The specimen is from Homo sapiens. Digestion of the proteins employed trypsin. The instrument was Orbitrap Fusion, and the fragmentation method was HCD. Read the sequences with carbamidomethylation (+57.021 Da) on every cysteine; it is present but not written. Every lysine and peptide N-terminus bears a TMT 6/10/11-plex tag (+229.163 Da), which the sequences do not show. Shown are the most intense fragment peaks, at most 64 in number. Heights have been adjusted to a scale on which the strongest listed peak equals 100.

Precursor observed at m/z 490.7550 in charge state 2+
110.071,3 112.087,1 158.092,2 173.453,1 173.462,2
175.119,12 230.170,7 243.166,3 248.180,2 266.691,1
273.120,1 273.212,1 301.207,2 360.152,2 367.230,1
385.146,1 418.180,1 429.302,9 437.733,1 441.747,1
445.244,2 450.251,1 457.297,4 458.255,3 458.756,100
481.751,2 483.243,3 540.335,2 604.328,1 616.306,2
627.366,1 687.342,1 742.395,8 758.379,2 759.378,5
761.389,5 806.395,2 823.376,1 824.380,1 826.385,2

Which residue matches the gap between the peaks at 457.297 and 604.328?
Subtraction gives 147.031, which matches the residue mass of methionine (M) with oxidation (147.035).

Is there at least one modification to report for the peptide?
Yes, the peptide is modified: oxidation on M4.

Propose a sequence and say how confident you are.
AGVM(+15.99)SDR
How sure: firm, 99%

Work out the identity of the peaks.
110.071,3[unknown] 112.087,1[imm. R-17] 158.092,2[y1-17] 173.453,1[unknown] 173.462,2[unknown]
175.119,12[y1] 230.170,7[whole tag] 243.166,3[unknown] 248.180,2[unknown] 266.691,1[unknown]
273.120,1[y2-17] 273.212,1[a1] 301.207,2[b1] 360.152,2[y3-17] 367.230,1[unknown]
385.146,1[unknown] 418.180,1[unknown] 429.302,9[a3] 437.733,1[unknown] 441.747,1[unknown]
445.244,2[unknown] 450.251,1[unknown] 457.297,4[b3] 458.255,3[unknown] 458.756,100[prec-64(2+)]
481.751,2[prec-18(2+)] 483.243,3[unknown] 540.335,2[b4-64] 604.328,1[b4] 616.306,2[y6-64]
627.366,1[b5-64] 687.342,1[unknown] 742.395,8[b6-64] 758.379,2[unknown] 759.378,5[unknown]
761.389,5[unknown] 806.395,2[b6] 823.376,1[unknown] 824.380,1[unknown] 826.385,2[unknown]

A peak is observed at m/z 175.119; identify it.
You are looking at y1 at m/z 175.119, which corresponds to the last residue (R), charge 1+.

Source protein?
IQ domain-containing protein N (IQCN, Q9H0B3), residues 1011 to 1017.